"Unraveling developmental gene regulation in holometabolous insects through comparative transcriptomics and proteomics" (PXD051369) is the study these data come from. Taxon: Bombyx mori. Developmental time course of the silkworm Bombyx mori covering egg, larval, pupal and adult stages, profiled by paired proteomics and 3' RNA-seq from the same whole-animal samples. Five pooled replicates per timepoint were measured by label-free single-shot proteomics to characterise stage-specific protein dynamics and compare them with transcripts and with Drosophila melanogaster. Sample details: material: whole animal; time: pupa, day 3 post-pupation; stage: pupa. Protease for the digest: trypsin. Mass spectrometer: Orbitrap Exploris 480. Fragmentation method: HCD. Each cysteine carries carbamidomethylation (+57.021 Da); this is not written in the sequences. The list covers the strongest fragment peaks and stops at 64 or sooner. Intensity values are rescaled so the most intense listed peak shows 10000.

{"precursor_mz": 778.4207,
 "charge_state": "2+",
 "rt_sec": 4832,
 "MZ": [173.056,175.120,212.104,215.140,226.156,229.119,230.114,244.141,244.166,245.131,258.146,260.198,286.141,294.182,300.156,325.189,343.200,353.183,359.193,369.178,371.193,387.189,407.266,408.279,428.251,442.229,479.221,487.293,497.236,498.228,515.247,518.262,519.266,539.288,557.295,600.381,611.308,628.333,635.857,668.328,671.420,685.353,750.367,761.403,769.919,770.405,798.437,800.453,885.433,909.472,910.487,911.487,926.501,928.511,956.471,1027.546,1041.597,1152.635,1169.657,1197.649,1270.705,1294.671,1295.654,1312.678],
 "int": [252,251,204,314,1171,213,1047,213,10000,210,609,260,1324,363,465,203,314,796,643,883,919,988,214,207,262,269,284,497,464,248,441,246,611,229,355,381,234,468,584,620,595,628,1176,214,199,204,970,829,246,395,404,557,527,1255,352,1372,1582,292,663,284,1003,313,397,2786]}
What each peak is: y2 244.166; y3 359.193; y4 487.293; y7 800.453; y8 928.511; y9 1041.597; y10 1169.657; y11 1270.705; y11(2+) 635.857; b2 173.056; b3 286.141; b4 387.189; b5 515.247; b6 628.333; b8 885.433; b9 956.471; b11 1197.649; b12 1312.678; y2-H2O 226.156; y8-NH3 911.487; y10-NH3 1152.635; b4-H2O 369.178; b5-H2O 497.236; b6-NH3 611.308; b12-H2O 1294.671; b12-NH3 1295.654; a3 258.146; TQ-H2O internal 212.104; IT internal 215.140; TQ internal 230.114; ITQ-H2O internal 325.189; ITQ internal 343.200; LQE-H2O internal 353.183; LQE internal 371.193; ALKD internal 428.251; LQEA internal 442.229
Match: DGITQLQEALKDPK
Match probability: 99%
Not ruled out: none
Modified residues: none; Elemental formula: C67H114N18O24; Mass error: +1.0 ppm; Share of listed intensity explained: 74%; Precursor neutral mass: 1554.827 Da; Order not shown by the fragments: D1-G2, P13-K14